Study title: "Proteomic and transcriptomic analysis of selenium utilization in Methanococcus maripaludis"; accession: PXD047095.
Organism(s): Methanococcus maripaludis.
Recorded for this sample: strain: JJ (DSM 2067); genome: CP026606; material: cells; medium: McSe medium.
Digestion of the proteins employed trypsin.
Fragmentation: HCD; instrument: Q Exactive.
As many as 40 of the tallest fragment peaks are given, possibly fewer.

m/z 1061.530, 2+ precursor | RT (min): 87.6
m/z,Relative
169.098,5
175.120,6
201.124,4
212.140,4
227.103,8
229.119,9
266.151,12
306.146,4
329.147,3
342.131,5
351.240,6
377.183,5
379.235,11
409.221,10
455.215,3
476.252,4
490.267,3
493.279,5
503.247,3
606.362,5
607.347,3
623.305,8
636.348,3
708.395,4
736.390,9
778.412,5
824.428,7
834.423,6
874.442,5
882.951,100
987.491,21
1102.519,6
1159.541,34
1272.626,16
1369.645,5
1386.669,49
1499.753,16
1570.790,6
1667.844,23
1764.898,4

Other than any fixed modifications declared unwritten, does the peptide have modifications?
None.

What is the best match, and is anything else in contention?
LDEPPAINLGDYSTNISFR (0.99)

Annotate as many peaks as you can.
169.098 is internal-PA, 175.120 is y(1), 201.124 is a(2), 227.103 is internal-EP, 229.119 is b(2), 266.151 is internal-PPA, 342.131 is internal-DEP, 379.235 is internal-PPAI, 409.221 is y(3), 455.215 is b(4), 493.279 is internal-PPAIN, 606.362 is internal-PPAINL, 623.305 is b(6), 636.348 is y(5), 708.395 is a(7), 736.390 is b(7), 824.428 is y(7), 834.423 is y(15)^2, 874.442 is y(16)-17^2, 882.951 is y(16)^2, 987.491 is y(8), 1102.519 is y(9), 1159.541 is y(10), 1272.626 is y(11), 1369.645 is y(12)-17, 1386.669 is y(12), 1499.753 is y(13), 1570.790 is y(14), 1667.844 is y(15), 1764.898 is y(16)